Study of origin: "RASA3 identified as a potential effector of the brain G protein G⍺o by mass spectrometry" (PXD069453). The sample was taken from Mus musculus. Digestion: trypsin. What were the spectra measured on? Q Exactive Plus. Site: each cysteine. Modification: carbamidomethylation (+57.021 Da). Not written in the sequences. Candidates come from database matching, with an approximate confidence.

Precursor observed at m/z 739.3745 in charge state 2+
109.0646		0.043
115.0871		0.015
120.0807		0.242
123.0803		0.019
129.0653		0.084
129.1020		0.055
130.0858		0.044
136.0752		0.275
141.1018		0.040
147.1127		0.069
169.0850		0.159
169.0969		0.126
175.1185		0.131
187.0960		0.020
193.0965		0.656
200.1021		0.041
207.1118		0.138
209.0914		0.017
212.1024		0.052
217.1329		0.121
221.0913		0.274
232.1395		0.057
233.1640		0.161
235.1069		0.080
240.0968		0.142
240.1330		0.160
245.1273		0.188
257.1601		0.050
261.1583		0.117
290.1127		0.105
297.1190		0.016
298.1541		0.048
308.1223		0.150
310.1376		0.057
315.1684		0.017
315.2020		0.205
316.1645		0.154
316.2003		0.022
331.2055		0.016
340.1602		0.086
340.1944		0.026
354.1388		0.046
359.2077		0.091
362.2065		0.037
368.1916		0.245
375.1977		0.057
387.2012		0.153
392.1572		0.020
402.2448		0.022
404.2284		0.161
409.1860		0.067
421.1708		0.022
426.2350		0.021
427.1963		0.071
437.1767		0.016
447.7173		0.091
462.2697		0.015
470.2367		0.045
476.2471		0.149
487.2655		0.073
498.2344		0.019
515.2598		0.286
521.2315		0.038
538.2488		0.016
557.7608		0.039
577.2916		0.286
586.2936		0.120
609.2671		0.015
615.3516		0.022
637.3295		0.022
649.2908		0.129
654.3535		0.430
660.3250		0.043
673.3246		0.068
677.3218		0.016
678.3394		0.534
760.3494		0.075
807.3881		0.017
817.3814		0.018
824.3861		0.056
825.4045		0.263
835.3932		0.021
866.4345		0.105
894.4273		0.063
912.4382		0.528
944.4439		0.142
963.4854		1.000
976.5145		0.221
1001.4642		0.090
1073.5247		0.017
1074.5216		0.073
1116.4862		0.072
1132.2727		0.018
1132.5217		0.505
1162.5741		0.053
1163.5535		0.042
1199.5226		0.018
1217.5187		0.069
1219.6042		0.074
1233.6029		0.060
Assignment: FPAAQPPDPNQPAK
Reliability: 99%
Molecular formula: C67H100N18O20
Matched intensity: 37%
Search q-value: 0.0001
Organism: Mus musculus
Observed mass: 1476.734 Da
Assignments:
- y1 +K, 147.11
- y3 +PA, 315.20
- y6 +PNQ, 654.35
- y8 +PD, 866.43
- y9 +P, 963.49
- y11 +AQ, 1162.57
- b2 +FP, 245.13
- b3 +A, 316.16
- b4 +A, 387.20
- b5 +Q, 515.26
- b8 +PPD, 824.39
- b11 +PNQ, 1163.55
- y1-H2O, 129.10
- y1-NH3, 130.09
- y4-NH3, 426.24
- y6-NH3, 637.33
- y10-H2O, 1073.52
- y10-NH3, 1074.52
- b3-H2O, 298.15
- b5-NH3, 498.23
- a2, 217.13
- a4, 359.21
- a5, 487.27
- PAA internal, 240.13
- PPD internal, 310.14
- PNQ internal, 340.16
- PAAQ internal, 368.19
- PPDPN internal, 521.23
- PPDPNQ internal, 649.29
- immonium F, 120.08